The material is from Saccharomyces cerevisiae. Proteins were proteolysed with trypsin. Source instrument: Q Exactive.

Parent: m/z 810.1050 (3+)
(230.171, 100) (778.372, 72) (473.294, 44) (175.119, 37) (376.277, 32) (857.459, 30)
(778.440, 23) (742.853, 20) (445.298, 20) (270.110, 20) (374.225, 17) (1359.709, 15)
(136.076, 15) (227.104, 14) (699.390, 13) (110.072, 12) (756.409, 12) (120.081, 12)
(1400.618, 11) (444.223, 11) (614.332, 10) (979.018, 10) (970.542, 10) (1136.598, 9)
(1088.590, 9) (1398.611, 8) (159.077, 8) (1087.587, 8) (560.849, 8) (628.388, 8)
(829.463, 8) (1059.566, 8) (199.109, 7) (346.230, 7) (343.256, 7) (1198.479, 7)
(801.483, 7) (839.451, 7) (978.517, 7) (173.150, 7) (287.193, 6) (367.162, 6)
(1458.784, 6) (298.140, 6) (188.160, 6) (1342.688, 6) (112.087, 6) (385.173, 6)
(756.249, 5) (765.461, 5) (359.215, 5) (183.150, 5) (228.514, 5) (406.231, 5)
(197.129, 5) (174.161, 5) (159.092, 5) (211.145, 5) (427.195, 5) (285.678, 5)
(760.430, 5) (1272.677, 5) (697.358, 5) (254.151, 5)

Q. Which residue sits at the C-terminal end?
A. That is arginine (R).

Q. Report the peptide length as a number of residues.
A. 19 residues.

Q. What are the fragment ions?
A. 175.119 -> y1+ +R, 444.223 -> y4+ +PGD, 801.483 -> y5+ +K[TMT6plex], 1059.566 -> y7+ +EE, 1272.677 -> y9+ +NV, 1359.709 -> y10+ +S, 1458.784 -> y11+ +V, 978.517 -> y16++, 287.193 -> b1+ +[TMT6plex]-G, 374.225 -> b2+ +S, 473.294 -> b3+ +V, 699.390 -> b5+ +PE, 756.409 -> b6+ +G, 857.459 -> b7+ +T, 970.542 -> b8+ +I, 427.195 -> y4-NH3+, 1342.688 -> y10-NH3+, 839.451 -> b7-H2O+, 346.230 -> a2+, 445.298 -> a3+, 829.463 -> a7+, 270.110 -> int. PGD, 385.173 -> int. PEGT, 112.087 -> immonium R-NH3, 230.171 -> tag ion, 979.018 -> y16++ M+1

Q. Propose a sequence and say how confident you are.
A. [TMT6plex]-GSVPEGTIVSNVEEK[TMT6plex]PGDR
How sure: high

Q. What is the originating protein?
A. Large ribosomal subunit protein uL2B (RPL2B, P0CX46), residues 105 to 123.

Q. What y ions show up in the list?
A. y1, y4, y5, y7, y9, y10, y11 and y16.